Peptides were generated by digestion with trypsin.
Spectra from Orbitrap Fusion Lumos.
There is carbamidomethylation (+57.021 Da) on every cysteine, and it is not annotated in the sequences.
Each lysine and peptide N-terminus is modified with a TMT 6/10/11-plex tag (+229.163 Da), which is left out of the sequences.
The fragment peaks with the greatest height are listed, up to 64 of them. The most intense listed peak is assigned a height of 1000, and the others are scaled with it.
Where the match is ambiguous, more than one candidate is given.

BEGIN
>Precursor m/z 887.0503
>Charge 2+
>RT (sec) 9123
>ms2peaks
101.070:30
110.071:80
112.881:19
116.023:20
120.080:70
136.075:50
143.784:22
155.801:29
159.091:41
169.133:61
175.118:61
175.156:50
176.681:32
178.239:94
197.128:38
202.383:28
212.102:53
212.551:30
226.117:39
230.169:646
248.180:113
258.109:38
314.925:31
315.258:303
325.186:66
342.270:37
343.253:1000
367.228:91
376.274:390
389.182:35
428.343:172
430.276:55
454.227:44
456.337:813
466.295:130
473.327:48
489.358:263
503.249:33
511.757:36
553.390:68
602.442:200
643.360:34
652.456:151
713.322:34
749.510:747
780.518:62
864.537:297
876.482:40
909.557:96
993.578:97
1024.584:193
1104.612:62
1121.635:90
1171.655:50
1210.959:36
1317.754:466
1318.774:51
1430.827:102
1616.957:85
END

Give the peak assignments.
- 376.274: y_1+
- 489.358: y_2+
- 602.442: y_3+
- 749.510: y_4+
- 864.537: y_5+
- 993.578: y_6+
- 1121.635: y_7+
- 1317.754: y_9+
- 343.253: b_1+
- 456.337: b_2+
- 553.390: b_3+
- 652.456: b_4+
- 780.518: b_5+
- 909.557: b_6+
- 1024.584: b_7+
- 1171.655: b_8+
- 1104.612: y_7-NH3+
- 315.258: a_1+
- 428.343: a_2+
- 169.133: PV-CO internal
- 197.128: PV internal
- 258.109: QE internal
- 325.186: PVQ internal
- 454.227: PVQE internal
- 101.070: Imm-Q
- 120.080: Imm-F
- 230.169: tag ion

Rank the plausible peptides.
1. LLPVQEN(deam)FLLK [confident]

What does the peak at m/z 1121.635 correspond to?
The peak at m/z 1121.635 is the ion y_7+, which here means the last 7 residues (QENFLLK), charge 1+.